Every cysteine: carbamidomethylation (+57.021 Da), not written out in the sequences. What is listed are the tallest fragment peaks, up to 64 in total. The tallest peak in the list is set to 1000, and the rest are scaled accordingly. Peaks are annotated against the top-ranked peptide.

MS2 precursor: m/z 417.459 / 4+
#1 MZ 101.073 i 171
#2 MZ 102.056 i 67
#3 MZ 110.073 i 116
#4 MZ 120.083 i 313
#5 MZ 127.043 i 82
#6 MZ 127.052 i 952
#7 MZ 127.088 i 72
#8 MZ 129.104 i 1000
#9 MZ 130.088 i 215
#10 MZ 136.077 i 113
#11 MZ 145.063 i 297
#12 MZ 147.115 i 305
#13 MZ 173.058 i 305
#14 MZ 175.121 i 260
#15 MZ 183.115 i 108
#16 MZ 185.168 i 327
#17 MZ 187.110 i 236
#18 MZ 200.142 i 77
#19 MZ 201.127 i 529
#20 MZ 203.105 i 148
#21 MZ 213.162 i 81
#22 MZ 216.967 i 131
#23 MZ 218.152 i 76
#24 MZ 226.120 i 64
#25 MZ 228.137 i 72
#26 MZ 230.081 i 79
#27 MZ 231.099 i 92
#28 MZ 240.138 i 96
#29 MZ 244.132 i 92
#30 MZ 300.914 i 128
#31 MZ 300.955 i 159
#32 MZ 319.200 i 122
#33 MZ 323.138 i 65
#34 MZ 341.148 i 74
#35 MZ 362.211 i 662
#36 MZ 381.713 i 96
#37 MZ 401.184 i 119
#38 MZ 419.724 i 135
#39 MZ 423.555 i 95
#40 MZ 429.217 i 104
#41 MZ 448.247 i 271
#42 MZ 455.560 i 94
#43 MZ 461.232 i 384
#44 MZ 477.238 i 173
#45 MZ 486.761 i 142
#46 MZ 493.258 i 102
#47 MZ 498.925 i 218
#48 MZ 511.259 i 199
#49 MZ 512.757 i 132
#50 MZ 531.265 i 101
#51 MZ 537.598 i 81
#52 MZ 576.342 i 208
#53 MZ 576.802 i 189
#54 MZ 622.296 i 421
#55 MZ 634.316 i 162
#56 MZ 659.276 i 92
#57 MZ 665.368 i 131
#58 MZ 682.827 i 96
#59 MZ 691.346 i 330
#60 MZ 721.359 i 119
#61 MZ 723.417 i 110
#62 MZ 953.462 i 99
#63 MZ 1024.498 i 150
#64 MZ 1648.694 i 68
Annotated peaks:
102.056,imm(E)
120.083,imm(F)
129.104,y1-18
130.088,y1-17
145.063,a2
147.115,y1
173.058,b2
200.142,y2-18
201.127,y2-17
203.105,int. ET-28
218.152,y2
228.137,int. IN
230.081,int. ND
231.099,int. ET
244.132,int. DK
319.200,y3
362.211,y6^2
419.724,y7^2
429.217,int. NDKA
448.247,y4
461.232,y12^3
477.238,y8^2
498.925,y13^3
512.757,y9^2
576.342,y5
576.802,y10^2
634.316,y11^2
682.827,y12-17^2
691.346,y12^2
723.417,y6
953.462,y8
1024.498,y9
Candidates:
1. GDINDKAN[Deamidated]DFKETAK (prob. 99%)
Modified residues: deamidation on N8; Molecular formula: C70H111N19O28; Explained intensity: 59%; Bond coverage: 13 of 14; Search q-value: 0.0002; Precursor neutral mass: 1665.807 Da

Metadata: Sample details: material: bacterial cells; medium: meat simulation medium; time: exponential growth phase. Enzymatic digestion was performed using trypsin. Fragmentation: HCD; instrument: Q Exactive HF-X.